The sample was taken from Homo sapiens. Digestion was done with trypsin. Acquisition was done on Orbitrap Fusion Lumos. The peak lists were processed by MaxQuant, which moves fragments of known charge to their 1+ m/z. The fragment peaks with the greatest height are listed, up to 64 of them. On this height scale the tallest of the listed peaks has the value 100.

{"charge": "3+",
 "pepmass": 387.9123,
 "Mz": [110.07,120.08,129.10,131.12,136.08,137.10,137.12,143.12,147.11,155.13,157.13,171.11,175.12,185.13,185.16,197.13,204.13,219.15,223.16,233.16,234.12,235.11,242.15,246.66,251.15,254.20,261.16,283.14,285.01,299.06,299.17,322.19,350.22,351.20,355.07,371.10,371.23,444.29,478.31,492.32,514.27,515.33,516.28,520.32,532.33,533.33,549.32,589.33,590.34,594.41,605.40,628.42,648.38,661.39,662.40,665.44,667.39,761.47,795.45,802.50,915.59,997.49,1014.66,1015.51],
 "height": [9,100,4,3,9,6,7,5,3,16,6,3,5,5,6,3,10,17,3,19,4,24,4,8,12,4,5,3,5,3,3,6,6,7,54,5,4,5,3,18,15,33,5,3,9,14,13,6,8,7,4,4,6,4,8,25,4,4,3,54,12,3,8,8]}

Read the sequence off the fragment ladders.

For precursor m/z 387.9123 and charge 3+: neutral mass 1160.715 Da.

Stepping through the y ions from the C-terminus, beginning from water plus a proton (19.018):
y1 155.13: +136.11 = K(+8.01)
y2 254.20: +99.07 = V
y ion 594.41: +340.21 = a gap of unknown composition
y ion 665.44: +71.03 = A
y ion 802.50: +137.06 = H
y ion 915.59: +113.09 = L/I
y ion 1014.66: +99.07 = V
From the last y ion to the intact peptide (MH+): 147.06 = F

The b series is read from the N-terminus and starts from a proton (1.007):
b ion 667.39: +666.38 = a gap of unknown composition
b ion 795.45: +128.06 = Q
Mass difference, last b ion to MH+ minus H2O: 348.26 = a gap of unknown composition

b 667.39 plus y 594.41 differs from the neutral mass plus two protons by 99.07 = V
b 795.45 plus y 254.20 differs from the neutral mass plus two protons by 113.08 = L/I

FVLHAVQLVK[+8.0142], calculated mass 1160.716 Da, is the peptide that was matched. The steps do not tell L from I, so the letters chosen there are not shown by the ladders.

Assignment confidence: 99%
Matched peaks:
110.07	H immonium
120.08	F immonium
137.12	y1-H2O
155.13	y1
219.15	a2
254.20	y2
299.17	int(AVQ)
322.19	int(LHA)
350.22	int(VLH)
478.31	y4-NH3
594.41	y5
665.44	y6
667.39	b6
795.45	b7
802.50	y7
915.59	y8
1014.66	y9